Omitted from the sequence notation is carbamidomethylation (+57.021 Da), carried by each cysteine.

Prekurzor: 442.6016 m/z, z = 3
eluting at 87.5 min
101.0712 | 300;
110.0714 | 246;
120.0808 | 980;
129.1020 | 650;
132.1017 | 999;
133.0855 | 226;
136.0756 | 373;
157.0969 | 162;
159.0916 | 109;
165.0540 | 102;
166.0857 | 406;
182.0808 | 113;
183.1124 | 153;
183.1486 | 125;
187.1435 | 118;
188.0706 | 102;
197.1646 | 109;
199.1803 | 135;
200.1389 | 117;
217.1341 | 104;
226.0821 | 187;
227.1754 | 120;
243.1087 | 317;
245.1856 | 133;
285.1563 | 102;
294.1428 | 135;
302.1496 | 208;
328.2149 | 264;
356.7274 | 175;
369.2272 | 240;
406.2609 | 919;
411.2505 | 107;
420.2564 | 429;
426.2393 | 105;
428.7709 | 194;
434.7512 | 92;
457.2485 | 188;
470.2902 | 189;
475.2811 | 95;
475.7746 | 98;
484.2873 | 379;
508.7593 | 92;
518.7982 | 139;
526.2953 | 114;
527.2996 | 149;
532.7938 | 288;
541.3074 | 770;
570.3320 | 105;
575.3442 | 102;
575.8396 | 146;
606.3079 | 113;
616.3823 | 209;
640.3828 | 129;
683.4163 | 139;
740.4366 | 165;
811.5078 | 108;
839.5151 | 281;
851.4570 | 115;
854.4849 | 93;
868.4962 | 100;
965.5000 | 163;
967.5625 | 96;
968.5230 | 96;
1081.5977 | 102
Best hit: RGKDLIGVQNLL
Posterior probability: 99%
Molecular formula: C58H104N18O17 | Precursor mass error: +0.2 ppm | Explained intensity: 35% | Protein: Spectrin alpha chain, non-erythrocytic 1 (SPTAN1, Q13813) | Residues: 812-823 | Species: Homo sapiens | Peptide ends: one end was not made by the enzyme | Residues whose order the peaks leave open: R1-D4
Identified fragments: {"Imm-Q": 101.0712, "y1": 132.1017, "y2-H2O": 227.1754, "y2": 245.1856, "internal GVQ": 285.1563, "b8-H2O(2+)": 411.2505, "b8(2+)": 420.2564, "b4": 457.2485, "b9-H2O(2+)": 475.2811, "b9-NH3(2+)": 475.7746, "b9(2+)": 484.2873, "b10-NH3(2+)": 532.7938, "b10(2+)": 541.3074, "b5": 570.3320, "b6": 683.4163, "b7": 740.4366, "a8": 811.5078, "b8": 839.5151, "b9": 967.5625, "b10": 1081.5977}

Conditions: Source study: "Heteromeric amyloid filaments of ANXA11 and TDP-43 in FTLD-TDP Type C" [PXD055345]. Organism(s): Homo sapiens. Conditions of this sample: material: prefrontal cortex, sarkosyl-insoluble filament extract; clinical group: FTLD-TDP type C; extract: sarkosyl-insoluble, chymotrypsin digest; fraction: 4. Peptides were produced with chymotrypsin as the protease. Note that the data were acquired on Q Exactive Plus with HCD fragmentation.